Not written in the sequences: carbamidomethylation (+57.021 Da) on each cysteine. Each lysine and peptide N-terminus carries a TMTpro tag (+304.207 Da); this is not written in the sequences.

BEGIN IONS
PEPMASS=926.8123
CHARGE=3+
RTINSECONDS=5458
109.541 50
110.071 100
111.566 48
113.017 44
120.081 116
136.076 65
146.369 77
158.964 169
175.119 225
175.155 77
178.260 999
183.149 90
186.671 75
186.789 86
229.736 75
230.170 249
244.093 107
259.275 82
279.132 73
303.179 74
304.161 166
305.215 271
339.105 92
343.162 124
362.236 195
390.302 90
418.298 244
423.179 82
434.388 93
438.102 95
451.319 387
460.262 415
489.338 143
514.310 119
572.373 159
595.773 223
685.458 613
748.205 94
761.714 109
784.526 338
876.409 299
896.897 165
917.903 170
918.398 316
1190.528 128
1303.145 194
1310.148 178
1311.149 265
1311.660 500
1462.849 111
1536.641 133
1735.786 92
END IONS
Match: GPLLVQDVVFTDEMAHFDRER
Conf.: 0.90
Chemical formula: C117[13C]7H193N31[15N]2O37S
Theoretical neutral mass: 2777.4131 Da
Order not shown by the fragments: P2-L3, Q6-D7, V8-D12, E13-D18
Matched peaks: imm. H = 110.071 | imm. F = 120.081 | y1 = 175.119 | y2 = 304.161 | cleaved tag = 305.215 | int. VQD = 343.162 | b1 = 362.236 | y3 = 460.262 | b3 = 572.373 | y9++ = 595.773 | b4 = 685.458 | b5 = 784.526 | y14++ = 876.409 | y9 = 1190.528 | y12-NH3 = 1536.641

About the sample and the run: Sample: Mus musculus. Sample details: material: heart. Peptides were produced with trypsin as the protease. The mass spectrometer used was Orbitrap Fusion Lumos, with HCD as the fragmentation method.